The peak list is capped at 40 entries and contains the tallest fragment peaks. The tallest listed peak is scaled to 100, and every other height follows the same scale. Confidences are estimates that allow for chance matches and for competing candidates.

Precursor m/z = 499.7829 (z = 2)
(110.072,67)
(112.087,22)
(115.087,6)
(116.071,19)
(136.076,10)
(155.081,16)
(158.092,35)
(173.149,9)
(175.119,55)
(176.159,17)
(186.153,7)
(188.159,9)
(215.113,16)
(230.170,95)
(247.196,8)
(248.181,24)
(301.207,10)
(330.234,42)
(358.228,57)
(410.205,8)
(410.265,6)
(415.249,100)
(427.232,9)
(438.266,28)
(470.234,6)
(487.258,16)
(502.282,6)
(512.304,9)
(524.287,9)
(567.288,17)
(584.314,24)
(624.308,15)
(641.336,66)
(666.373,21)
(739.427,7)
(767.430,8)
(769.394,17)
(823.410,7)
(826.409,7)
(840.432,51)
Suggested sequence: [+229.1629]-QGPPGTGR
Chance of being right: 99%
Modified residues: a TMT 6/10/11-plex tag on the N-terminus; Elemental formula: C39[13C]4H72N13[15N]O13; Calculated mass: 997.5508 Da; Share of listed intensity explained: 66%; Bonds covered: 6 of 7; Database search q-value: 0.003; Species: Homo sapiens; Precursor neutral mass: 997.551 Da; Residues whose order the peaks leave open: P4-G5
Fragment assignments:
(110.072,67) = ?
(112.087,22) = immonium R-17
(115.087,6) = ?
(116.071,19) = ?
(136.076,10) = ?
(155.081,16) = int GP
(158.092,35) = y1-17
(173.149,9) = ?
(175.119,55) = y1
(176.159,17) = ?
(186.153,7) = ?
(188.159,9) = ?
(215.113,16) = y2-17
(230.170,95) = cleaved tag
(247.196,8) = ?
(248.181,24) = ?
(301.207,10) = ?
(330.234,42) = a1
(358.228,57) = b1
(410.205,8) = int PPGTG
(410.265,6) = ?
(415.249,100) = b2
(427.232,9) = ?
(438.266,28) = ?
(470.234,6) = y5-17
(487.258,16) = y5
(502.282,6) = ?
(512.304,9) = b3
(524.287,9) = ?
(567.288,17) = y6-17
(584.314,24) = y6
(624.308,15) = y7-17
(641.336,66) = y7
(666.373,21) = b5
(739.427,7) = a6
(767.430,8) = b6
(769.394,17) = ?
(823.410,7) = ?
(826.409,7) = ?
(840.432,51) = ?

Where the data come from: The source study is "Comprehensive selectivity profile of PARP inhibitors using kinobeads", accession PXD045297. Source species: Homo sapiens. Experimental condition: material: lysate mix of HEK293, K-562, HepG2 cells and placenta; method: kinobeads pull-down, TMT labelled. Protein digestion was performed with trypsin.